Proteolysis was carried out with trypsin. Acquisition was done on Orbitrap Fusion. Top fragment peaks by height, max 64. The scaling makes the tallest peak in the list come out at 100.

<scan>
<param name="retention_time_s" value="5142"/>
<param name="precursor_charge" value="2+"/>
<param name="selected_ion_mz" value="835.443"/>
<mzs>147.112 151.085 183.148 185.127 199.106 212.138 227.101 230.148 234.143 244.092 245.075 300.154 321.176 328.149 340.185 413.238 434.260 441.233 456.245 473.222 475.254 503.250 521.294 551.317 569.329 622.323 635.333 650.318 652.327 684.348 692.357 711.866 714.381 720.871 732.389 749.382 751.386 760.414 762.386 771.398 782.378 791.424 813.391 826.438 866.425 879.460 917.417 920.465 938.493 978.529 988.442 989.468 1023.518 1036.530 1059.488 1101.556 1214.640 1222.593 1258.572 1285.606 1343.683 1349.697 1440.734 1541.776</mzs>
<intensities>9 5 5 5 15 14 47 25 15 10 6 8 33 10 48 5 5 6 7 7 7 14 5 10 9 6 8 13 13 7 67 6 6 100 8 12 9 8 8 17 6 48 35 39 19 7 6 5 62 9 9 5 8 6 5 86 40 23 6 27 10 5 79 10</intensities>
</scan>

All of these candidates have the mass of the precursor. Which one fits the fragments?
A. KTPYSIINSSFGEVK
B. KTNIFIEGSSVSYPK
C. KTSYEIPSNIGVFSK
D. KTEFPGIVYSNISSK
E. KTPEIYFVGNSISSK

KTPEIYFVGNSISSK, labeled E. b and y ions matched in the spectrum: 8 for A, 7 for B, 8 for C, 12 for D and 24 for E.

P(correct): 99%
Matched peaks: y1 147.112; y2 234.143; y3 321.176; y4 434.260; y5 521.294; y6 635.333; y7 692.357; y8 791.424; y9 938.493; y10 1101.556; y11 1214.640; y12 1343.683; y13 1440.734; y13^2 720.871; y14 1541.776; y14^2 771.398; b2 230.148; b4 456.245; b5 569.329; b6 732.389; b7 879.460; b8 978.529; b12 1349.697; b14^2 762.386; y13-H2O^2 711.866; b2-H2O 212.138; b5-H2O 551.317; b6-H2O 714.381; prec-H2O^2 826.438; internal TP 199.106; internal PE 227.101; internal TPE 328.149; internal PEI 340.185; internal TPEI 441.233; internal PEIY 503.250; internal PEIYF 650.318; internal PEIYFV 749.382
Likely co-fragmented peptide: DIAIAQAAADNAANDAR [z=2] - b3 300.154; b4 413.238; y10 988.442; y13 1258.572